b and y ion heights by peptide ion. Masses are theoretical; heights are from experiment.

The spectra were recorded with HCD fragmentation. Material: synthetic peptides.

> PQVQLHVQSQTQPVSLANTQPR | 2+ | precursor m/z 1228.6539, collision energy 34
175.1190,68 y1
226.1186,431 b2
272.1717,258 y2
325.1870,406 b3
400.2303,90 y3
453.2456,551 b4
501.2780,107 y4
566.3297,382 b5
615.3209,205 y5
686.3580,213 y6
703.3886,751 b6
799.4421,113 y7
802.4570,392 b7
886.4741,282 y8
930.5156,225 b8
945.9927,191 y17²⁺
1002.5347,86 y18²⁺
1017.5476,105 b9
1066.5640,97 y19²⁺
1082.5953,1000 y10
1116.0981,76 y20²⁺
1145.6062,89 b10
1210.6538,253 y11
1246.6538,72 b11
1311.7015,354 y12
1374.7124,199 b12
1439.7601,214 y13
1526.7921,462 y14
1654.8507,775 y15
1753.9192,496 y16
1890.9780,325 y17

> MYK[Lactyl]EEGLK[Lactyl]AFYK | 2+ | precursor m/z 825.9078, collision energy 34
147.1128,725 y1
295.1111,149 b2
310.1761,377 y2
457.2445,454 y3
495.2272,842 b3
528.2817,667 y4
624.2698,143 b4
728.3978,380 y5
760.3876,140 y11²⁺
841.4818,237 y6
898.5033,640 y7
1027.5459,864 y8
1156.5885,1000 y9
1356.7046,267 y10

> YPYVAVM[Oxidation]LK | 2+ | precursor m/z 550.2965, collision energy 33
147.1128,317 y1
260.1969,204 y2
261.1234,996 b2
407.2323,292 y3
424.1867,126 b3
468.7648,732 y8²⁺
506.3007,177 y4
523.2551,78 b4
577.3378,784 y5
594.2922,41 b5
676.4062,1000 y6
693.3607,57 b6
839.4695,921 y7
936.5223,167 y8

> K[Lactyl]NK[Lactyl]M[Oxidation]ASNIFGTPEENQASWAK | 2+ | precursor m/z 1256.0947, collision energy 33
147.1128,101 y1
218.1499,167 y2
315.1663,292 b2
404.2292,166 y3
491.2613,256 y4
515.2824,646 b3
562.2984,218 y5
662.3178,152 b4
690.3569,90 y6
733.3549,173 b5
804.3999,209 y7
820.3869,36 b6
933.4424,179 y8
934.4299,146 b7
1047.5139,93 b8
1159.5378,1000 y10
1260.5854,167 y11
1317.6069,489 y12
1464.6754,484 y13
1577.7594,61 y14
1578.7468,101 b13
1691.8024,47 y15
1778.8344,47 y16

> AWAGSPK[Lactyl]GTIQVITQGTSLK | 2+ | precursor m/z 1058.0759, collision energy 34
147.1128,182 y1
258.1237,893 b2
260.1969,99 y2
329.1608,170 b3
347.2289,195 y3
386.1823,106 b4
448.2766,110 y4
473.2143,199 b5
505.2980,492 y5
594.3533,28 y11²⁺
633.3566,264 y6
734.4043,1000 y7
770.3832,66 b7
773.4460,67 y14²⁺
821.9724,759 y15²⁺
827.4046,30 b8
847.4883,693 y8
865.4883,42 y16²⁺
928.4523,18 b9
946.5568,470 y9
1074.6154,615 y10
1187.6995,374 y11
1268.6633,26 b12
1288.7471,223 y12
1345.7686,993 y13
1545.8846,178 y14
1642.9374,715 y15
1729.9695,49 y16
1786.9908,85 y17
1858.0281,53 y18

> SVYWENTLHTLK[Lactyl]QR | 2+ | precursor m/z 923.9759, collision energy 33
175.1190,383 y1
187.1077,370 b2
303.1775,135 y2
350.1711,342 b3
503.2936,232 y3
536.2504,118 b4
591.8331,58 y9²⁺
616.3777,220 y4
656.3544,111 y10²⁺
717.4254,608 y5
749.3940,227 y11²⁺
830.9257,272 y12²⁺
854.4843,1000 y6
967.5684,456 y7
1068.6160,252 y8
1182.6589,561 y9
1311.7015,669 y10
1497.7809,304 y11
1660.8442,90 y12

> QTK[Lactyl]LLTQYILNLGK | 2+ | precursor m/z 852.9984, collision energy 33
147.1128,232 y1
204.1343,572 y2
230.1135,331 b2
317.2183,471 y3
430.2296,486 b3
431.2613,702 y4
525.3031,333 y9²⁺
543.3137,193 b4
544.3453,725 y5
638.3872,149 y11²⁺
656.3978,62 b5
657.4294,300 y6
757.4454,35 b6
820.4927,335 y7
885.5040,42 b7
948.5513,260 y8
1048.5674,48 b8
1049.5990,1000 y9
1162.6830,691 y10
1275.7671,377 y11
1475.8832,133 y12

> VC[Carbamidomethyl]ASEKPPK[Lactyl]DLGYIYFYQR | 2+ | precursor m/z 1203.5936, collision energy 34
175.1190,689 y1
466.2408,144 y3
776.3726,176 y5
866.4407,345 y13²⁺
1109.5415,294 y8
1222.6255,608 y9
1337.6525,188 y10
1537.7686,146 y11
1634.8213,305 y12
1731.8740,1000 y13

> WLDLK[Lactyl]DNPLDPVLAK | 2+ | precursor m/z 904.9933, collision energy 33
147.1128,344 y1
218.1499,245 y2
300.1707,119 b2
331.2340,266 y3
415.1976,378 b3
527.3552,1000 y5
528.2817,86 b4
642.3821,133 y6
728.3978,38 b5
796.4219,36 b13²⁺
843.4247,79 b6
852.5189,406 y8
966.5618,184 y9
1081.5887,324 y10
1281.7048,134 y11
1509.8159,110 y13

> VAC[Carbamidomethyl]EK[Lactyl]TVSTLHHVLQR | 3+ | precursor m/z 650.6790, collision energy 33
171.1128,474 b2
175.1190,446 y1
303.1775,142 y2
326.6981,183 y5²⁺
395.2275,312 y6²⁺
416.2616,367 y3
451.7696,92 y7²⁺
502.2934,92 y8²⁺
515.3300,534 y4
545.8094,611 y9²⁺
595.3436,446 y10²⁺
645.8675,947 y11²⁺
652.3889,1000 y5
745.9255,815 y12²⁺
789.4478,784 y6
810.4468,551 y13²⁺
860.4182,39 b7
902.5319,212 y7
1003.5796,243 y8
1090.6116,782 y9
1189.6801,266 y10
1290.7277,292 y11

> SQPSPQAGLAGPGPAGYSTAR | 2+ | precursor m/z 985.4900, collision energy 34
175.1190,141 y1
216.0979,495 b2
246.1561,54 y2
434.2358,103 y4
597.2991,59 y5
654.3206,112 y6
785.9023,292 y17²⁺
822.4105,121 y8
877.9446,99 y19²⁺
976.4847,630 y10
1033.5061,1000 y11
1104.5432,810 y12
1217.6273,166 y13
1274.6488,496 y14
1345.6859,376 y15
1473.7445,63 y16
1570.7972,336 y17
1754.8821,125 y19

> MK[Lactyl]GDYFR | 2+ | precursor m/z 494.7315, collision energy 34
175.1190,751 y1
322.1874,72 y2
332.1638,77 b2
429.2112,93 y6²⁺
485.2507,474 y3
600.2776,91 y4
657.2991,1000 y5
857.4152,460 y6